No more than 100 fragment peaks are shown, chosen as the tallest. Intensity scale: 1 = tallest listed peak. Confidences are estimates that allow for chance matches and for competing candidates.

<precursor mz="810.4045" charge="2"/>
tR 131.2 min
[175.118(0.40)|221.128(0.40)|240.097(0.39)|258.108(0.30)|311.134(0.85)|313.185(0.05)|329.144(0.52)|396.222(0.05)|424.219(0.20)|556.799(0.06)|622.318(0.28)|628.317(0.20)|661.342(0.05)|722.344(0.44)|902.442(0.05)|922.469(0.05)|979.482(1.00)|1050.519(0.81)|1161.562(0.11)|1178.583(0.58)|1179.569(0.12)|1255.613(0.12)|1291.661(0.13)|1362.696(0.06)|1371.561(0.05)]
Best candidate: EQALQAGISPSTFDR
Probability correct: 0.99
Next best: n/a
Mods: none
Calculated monoisotopic mass: 1618.7951 Da
Precursor error: -0.4 ppm
Backbone bonds with an ion: 8 of 14
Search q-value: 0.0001
Source protein: Membrane-bound lytic murein transglycosylase (PP_4798, Q88DM7)
Location: 75-89
Measured neutral mass: 1618.794 Da
Fragment matches: y1 +R at 175.118 | y6 at 722.344 | y8 +IS at 922.469 | y9 +G at 979.482 | y10 +A at 1050.519 | y11 +Q at 1178.583 | y12 +L at 1291.661 | y13 +A at 1362.696 | b2 +EQ at 258.108 | b3 +A at 329.144 | y11-NH3 at 1161.562 | b2-H2O at 240.097 | b3-H2O at 311.134 | b4-H2O at 424.219 | int. QAL at 313.185

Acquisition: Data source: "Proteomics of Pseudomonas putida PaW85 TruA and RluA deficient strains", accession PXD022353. The sample derives from Pseudomonas putida KT2440. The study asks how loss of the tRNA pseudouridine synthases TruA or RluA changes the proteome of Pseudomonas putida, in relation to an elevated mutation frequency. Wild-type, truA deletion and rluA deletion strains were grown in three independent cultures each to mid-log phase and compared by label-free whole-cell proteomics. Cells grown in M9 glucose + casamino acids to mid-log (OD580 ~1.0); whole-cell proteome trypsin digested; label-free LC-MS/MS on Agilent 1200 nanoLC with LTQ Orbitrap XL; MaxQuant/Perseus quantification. Enzyme: trypsin. The instrument was LTQ Orbitrap XL.